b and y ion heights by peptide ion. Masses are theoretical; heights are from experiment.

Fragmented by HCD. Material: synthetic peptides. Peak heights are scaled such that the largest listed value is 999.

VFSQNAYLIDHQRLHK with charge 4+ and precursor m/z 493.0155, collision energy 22
147.113 = 20 y1, 247.144 = 230 b2, 334.176 = 17 b3, 349.533 = 13 y8+++,
387.228 = 56 y9+++, 409.741 = 64 y6++, 441.582 = 97 y10+++, 462.235 = 62 b4,
465.261 = 42 y11+++, 467.254 = 100 y7++, 503.276 = 21 y12+++, 523.796 = 413 y8++,
545.962 = 42 y13+++, 574.973 = 999 y14+++, 576.278 = 280 b5, 580.338 = 940 y9++,
608.316 = 17 b15+++, 623.995 = 434 y15+++, 647.315 = 245 b6, 661.870 = 905 y10++,
697.389 = 144 y11++, 754.410 = 374 y12++, 810.378 = 82 b7, 818.439 = 61 y13++,
861.955 = 18 y14++

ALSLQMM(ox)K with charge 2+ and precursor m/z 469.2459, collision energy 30
147.113 = 61 y1, 185.128 = 399 b2, 272.160 = 111 b3, 294.148 = 168 y2,
333.669 = 10 y5++, 377.185 = 12 y6++, 425.189 = 195 y3, 433.727 = 32 y7++,
553.247 = 224 y4, 666.331 = 179 y5, 753.363 = 999 y6, 866.447 = 28 y7

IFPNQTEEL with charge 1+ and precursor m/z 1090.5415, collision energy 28
261.160 = 41 b2, 600.314 = 74 b5, 619.293 = 50 y5, 701.362 = 36 b6,
830.389 = 999 y7, 830.404 = 999 b7, 959.447 = 61 b8, 977.457 = 109 y8

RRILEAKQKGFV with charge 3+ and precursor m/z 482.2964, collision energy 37
118.086 = 126 y1, 265.155 = 134 y2, 334.714 = 145 b5++, 434.280 = 999 b7++,
498.309 = 193 b8++, 562.357 = 349 b9++, 590.867 = 211 b10++, 739.457 = 121 b6

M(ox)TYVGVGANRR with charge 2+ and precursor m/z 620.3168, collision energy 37
175.119 = 999 y1, 249.090 = 289 b2, 287.164 = 74 y5++, 496.275 = 72 y9++,
546.799 = 107 y10++, 573.322 = 246 y5, 672.390 = 82 y6, 729.411 = 252 y7

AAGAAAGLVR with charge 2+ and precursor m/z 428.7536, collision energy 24
143.081 = 352 b2, 175.119 = 36 y1, 200.103 = 370 b3, 258.169 = 4 y5++,
271.140 = 311 b4, 274.187 = 40 y2, 293.687 = 53 y6++, 329.206 = 24 y7++,
342.177 = 180 b5, 357.716 = 32 y8++, 387.271 = 34 y3, 393.235 = 52 y9++,
413.214 = 61 b6, 444.293 = 473 y4, 470.236 = 7 b7, 515.330 = 609 y5,
583.320 = 7 b8, 586.367 = 827 y6, 657.404 = 141 y7, 714.426 = 999 y8,
785.463 = 51 y9

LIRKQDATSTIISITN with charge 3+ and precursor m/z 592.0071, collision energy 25
133.061 = 933 y1, 227.175 = 49 b2, 234.108 = 999 y2, 347.193 = 22 y3,
377.732 = 17 b6++, 383.277 = 56 b3, 413.251 = 17 b7++, 434.225 = 39 y4,
463.775 = 34 b8++, 507.291 = 18 b9++, 547.309 = 14 y5, 557.814 = 133 b10++,
614.356 = 513 b11++, 670.898 = 487 b12++, 714.414 = 779 b13++, 754.457 = 21 b6,
770.956 = 372 b14++, 821.480 = 375 b15++, 825.494 = 17 b7, 926.542 = 21 b8,
1013.574 = 20 b9, 1114.621 = 20 b10, 1227.706 = 34 b11

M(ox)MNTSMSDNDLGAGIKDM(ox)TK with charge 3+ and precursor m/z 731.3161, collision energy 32
147.113 = 424 y1, 248.160 = 191 y2, 279.083 = 833 b2, 393.126 = 216 b3,
468.745 = 347 y9++, 510.223 = 285 y4, 638.318 = 359 y5, 639.822 = 337 y12++,
697.335 = 357 y13++, 740.851 = 993 y14++, 806.371 = 469 y15++, 808.423 = 524 y7,
849.887 = 814 y16++, 879.460 = 208 y8, 900.411 = 427 y17++, 936.482 = 999 y9,
957.433 = 654 y18++

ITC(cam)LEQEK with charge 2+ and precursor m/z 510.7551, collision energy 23
147.113 = 305 y1, 215.139 = 713 b2, 375.170 = 169 b3, 403.689 = 298 y6++,
454.213 = 752 y7++, 533.257 = 208 y4, 646.341 = 335 y5, 806.371 = 999 y6,
907.419 = 620 y7